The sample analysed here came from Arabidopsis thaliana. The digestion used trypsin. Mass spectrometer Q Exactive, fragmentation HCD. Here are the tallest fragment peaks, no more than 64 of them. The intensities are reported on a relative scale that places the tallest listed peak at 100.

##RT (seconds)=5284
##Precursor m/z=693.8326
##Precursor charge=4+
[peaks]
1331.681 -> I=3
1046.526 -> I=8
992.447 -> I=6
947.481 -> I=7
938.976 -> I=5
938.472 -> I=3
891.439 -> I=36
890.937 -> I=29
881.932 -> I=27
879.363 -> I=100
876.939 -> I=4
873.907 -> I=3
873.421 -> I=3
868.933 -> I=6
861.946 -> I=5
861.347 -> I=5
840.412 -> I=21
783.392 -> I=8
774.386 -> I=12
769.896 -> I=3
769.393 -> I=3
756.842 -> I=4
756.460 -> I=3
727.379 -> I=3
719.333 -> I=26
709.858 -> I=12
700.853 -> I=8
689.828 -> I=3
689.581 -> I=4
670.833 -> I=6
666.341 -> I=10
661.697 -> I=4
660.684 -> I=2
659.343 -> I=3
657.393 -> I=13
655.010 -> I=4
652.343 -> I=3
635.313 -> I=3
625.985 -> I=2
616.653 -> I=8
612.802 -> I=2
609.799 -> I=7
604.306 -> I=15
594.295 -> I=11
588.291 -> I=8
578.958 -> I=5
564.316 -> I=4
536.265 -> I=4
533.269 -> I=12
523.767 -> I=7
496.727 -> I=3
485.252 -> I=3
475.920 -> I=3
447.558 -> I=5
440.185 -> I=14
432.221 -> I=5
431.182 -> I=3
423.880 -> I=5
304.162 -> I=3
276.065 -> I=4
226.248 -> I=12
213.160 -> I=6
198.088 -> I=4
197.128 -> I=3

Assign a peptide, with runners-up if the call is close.
KYGVENVSGHFISFNTIC[Carbamidomethyl]DATQER - very strong, 99%

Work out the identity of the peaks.
304.162	y2
432.221	y3
533.269	y4
604.306	y5
719.333	y6
879.363	y7
440.185	y7^2
992.447	y8
496.727	y8^2
536.265	b10^2
609.799	b11^2
1331.681	b12
666.341	b12^2
709.858	b13^2
783.392	b14^2
840.412	b15^2
890.937	b16^2
594.295	b16^3
947.481	b17^2
861.347	y7-H2O
431.182	y7-H2O^2
700.853	b13-H2O^2
774.386	b14-H2O^2
881.932	b16-H2O^2
938.472	b17-H2O^2
689.581	parent-NH3^4
276.065	int C[Carbamidomethyl]D
485.252	int HFIS
689.828	parent-NH3^4+i
891.439	b16^2+i
938.976	b17-H2O^2+i

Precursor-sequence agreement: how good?
Using the theoretical m/z of 693.8316, one obtains an error of +1.4 ppm.

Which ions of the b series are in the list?
b10, b11, b12, b13, b14, b15, b16 and b17.